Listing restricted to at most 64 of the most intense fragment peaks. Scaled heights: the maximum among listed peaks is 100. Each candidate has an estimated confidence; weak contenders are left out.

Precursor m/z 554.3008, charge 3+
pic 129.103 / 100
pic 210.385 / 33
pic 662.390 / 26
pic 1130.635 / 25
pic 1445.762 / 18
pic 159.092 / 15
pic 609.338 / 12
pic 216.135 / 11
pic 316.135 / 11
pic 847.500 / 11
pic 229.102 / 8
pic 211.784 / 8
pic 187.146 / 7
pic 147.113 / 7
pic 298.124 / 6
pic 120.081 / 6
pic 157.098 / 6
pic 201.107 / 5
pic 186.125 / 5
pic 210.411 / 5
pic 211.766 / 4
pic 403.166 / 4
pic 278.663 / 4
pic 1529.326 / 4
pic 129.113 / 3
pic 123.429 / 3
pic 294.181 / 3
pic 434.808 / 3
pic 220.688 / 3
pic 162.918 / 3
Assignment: KSPMSPWGKPTLGFK
How sure: firm, 99%
Mods: none | Calculated mass: 1659.8807 Da | Matched intensity: 72% | Backbone bonds with an ion: 8 of 14 | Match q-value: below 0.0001 | From protein: Large ribosomal subunit protein uL2 (rplB, P42919) | Residues: 244-258 | Observed mass: 1659.881 Da
Fragment matches:
pic 129.103 / 100 y1-H2O
pic 210.385 / 33 none
pic 662.390 / 26 y6
pic 1130.635 / 25 y10
pic 1445.762 / 18 y13
pic 159.092 / 15 W immonium
pic 609.338 / 12 y11^2+
pic 216.135 / 11 b2
pic 316.135 / 11 int. SPM
pic 847.500 / 11 y8
pic 229.102 / 8 none
pic 211.784 / 8 none
pic 187.146 / 7 none
pic 147.113 / 7 y1
pic 298.124 / 6 int. SPM-H2O
pic 120.081 / 6 F immonium
pic 157.098 / 6 b3^2+
pic 201.107 / 5 none
pic 186.125 / 5 none
pic 210.411 / 5 none
pic 211.766 / 4 none
pic 403.166 / 4 int. SPMS
pic 278.663 / 4 none
pic 1529.326 / 4 none
pic 129.113 / 3 none
pic 123.429 / 3 none
pic 294.181 / 3 y2
pic 434.808 / 3 none
pic 220.688 / 3 none
pic 162.918 / 3 none

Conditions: Taxon: Bacillus subtilis subsp. subtilis str. 168. Digested with trypsin. Which instrument? Q Exactive.